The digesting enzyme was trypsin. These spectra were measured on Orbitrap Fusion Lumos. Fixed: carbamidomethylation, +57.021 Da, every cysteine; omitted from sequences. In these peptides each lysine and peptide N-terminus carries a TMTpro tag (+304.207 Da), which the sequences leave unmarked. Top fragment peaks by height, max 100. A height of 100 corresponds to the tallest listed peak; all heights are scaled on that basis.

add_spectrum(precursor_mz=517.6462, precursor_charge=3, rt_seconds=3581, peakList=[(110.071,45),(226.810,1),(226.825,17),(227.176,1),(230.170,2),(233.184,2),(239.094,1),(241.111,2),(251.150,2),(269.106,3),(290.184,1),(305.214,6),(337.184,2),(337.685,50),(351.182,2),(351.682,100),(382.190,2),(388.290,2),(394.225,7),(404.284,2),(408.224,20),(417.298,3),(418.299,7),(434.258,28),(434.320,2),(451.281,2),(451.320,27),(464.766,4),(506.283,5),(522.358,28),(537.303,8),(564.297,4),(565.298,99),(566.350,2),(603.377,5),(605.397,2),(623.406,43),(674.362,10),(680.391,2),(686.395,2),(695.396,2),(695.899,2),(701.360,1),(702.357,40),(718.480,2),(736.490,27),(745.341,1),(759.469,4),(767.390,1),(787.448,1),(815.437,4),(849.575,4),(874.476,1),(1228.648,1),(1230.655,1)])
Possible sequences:
#1 EMHLLTAK (secure)
Bond coverage: 7 of 7
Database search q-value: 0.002
Source protein: Ribosome-binding ATPase YchF (ychF, Q6MJR2)
Position in protein: 194-201
Observed mass: 1549.917 Da
Order taken from the database: none
Fragment assignments: H immonium 110.071; internal LL 227.176; internal MH-CO 241.111; internal HL 251.150; internal MH 269.106; cleaved tag 305.214; b3++ 351.682; internal MHL 382.190; b4++ 408.224; b1 434.258; y1 451.320; b5++ 464.766; b6-H2O++ 506.283; y2 522.358; a2 537.303; b2 565.298; y3-H2O 605.397; y3 623.406; a3 674.362; b3 702.357; y4-H2O 718.480; y4 736.490; a4 787.448; b4 815.437; y5 849.575